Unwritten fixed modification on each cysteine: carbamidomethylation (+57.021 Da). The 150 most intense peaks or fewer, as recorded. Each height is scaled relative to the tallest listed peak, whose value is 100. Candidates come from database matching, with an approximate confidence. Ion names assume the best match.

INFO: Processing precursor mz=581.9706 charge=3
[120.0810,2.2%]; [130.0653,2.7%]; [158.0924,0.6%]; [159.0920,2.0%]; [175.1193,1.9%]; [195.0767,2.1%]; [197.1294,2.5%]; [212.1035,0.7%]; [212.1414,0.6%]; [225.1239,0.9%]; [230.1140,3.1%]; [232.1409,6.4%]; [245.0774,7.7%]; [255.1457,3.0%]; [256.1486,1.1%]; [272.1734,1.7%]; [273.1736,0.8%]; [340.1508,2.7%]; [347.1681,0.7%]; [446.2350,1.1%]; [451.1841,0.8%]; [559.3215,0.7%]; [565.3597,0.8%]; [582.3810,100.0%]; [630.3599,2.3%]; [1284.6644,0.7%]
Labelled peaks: 175.1193 -> y1 +R | 232.1409 -> y2 +G | 347.1681 -> y3 +D | 446.2350 -> y4 +V | 559.3215 -> y5 +I | 630.3599 -> y6 +A | 230.1140 -> b2 +TQ | 158.0924 -> y1-NH3 | 212.1035 -> b2-H2O | 159.0920 -> imm W
Proposed peptide: TQLDRWWQAIVDGR
Est. probability: 99%
Lower-ranked matches: none in contention
PTMs: none
Elemental formula: C78H118N24O22
Precursor error: +2.7 ppm
Intensity explained: 13%
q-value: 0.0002
Stretches of unproven order: T1-Q2, L3-Q8

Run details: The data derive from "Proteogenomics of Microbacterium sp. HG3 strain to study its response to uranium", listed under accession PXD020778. The sample is from Microbacterium sp. Experimental condition: strain: HG3. Enzymatic digestion was performed using trypsin. Spectra from Q Exactive HF.